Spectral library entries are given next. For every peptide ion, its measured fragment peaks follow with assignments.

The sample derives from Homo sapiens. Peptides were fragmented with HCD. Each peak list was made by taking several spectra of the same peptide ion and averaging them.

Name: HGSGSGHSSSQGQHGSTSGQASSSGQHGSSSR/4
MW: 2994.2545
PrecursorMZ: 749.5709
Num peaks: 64
282.119 16 b3
296.633 7
310.630 11 b7^2+
315.652 56 y6^2+
349.182 6 y3
408.194 10 y8^2+
426.173 7 b5
436.215 11 y4
451.708 18 y9^2+
483.195 13 b6
493.237 100 y5
495.225 16 y10^2+
538.740 12 y11^2+
542.232 7
568.241 7
574.254 14 y12^2+
579.915 12
597.749 16 b13^2+
601.266 23 y19^3+
607.594 7
611.255 6
616.926 16 b20^3+
620.253 10 b7
621.260 10
630.296 74 y6
640.604 11 b21^3+
652.280 10
666.277 14 b14^2+
666.786 15 b14^2+ iso1
694.791 7 b15^2+
707.289 6 b8
710.310 7 y15^2+
715.310 11 y31^4+
715.555 16 y31^4+ iso1
715.807 15 y31^4+ iso2
736.314 7
736.565 7
738.312 5 b16^2+
740.566 10
740.816 25
741.067 20
745.073 37 precursor-H2O^4+
745.320 81 precursor-NH3^4+
745.565 69 precursor-NH3^4+ iso1
745.812 36 precursor-NH3^4+ iso2
758.351 10 y7
804.354 5 y17^2+
815.374 44 y8
824.357 5 y18-NH3^2+
832.864 41 y18^2+
860.855 6 b19^2+
901.393 16 y19^2+
902.402 51 y9
924.888 22 b20^2+
934.406 8 y30^3+
953.405 12 y31^3+
960.409 10 b21^2+
989.442 48 y10
994.924 6 b22-H2O^2+
1076.471 57 y11
1147.513 26 y12
1183.496 7 b26^2+
1194.488 29 b13
1332.582 6 y14
Posterior probability: 99%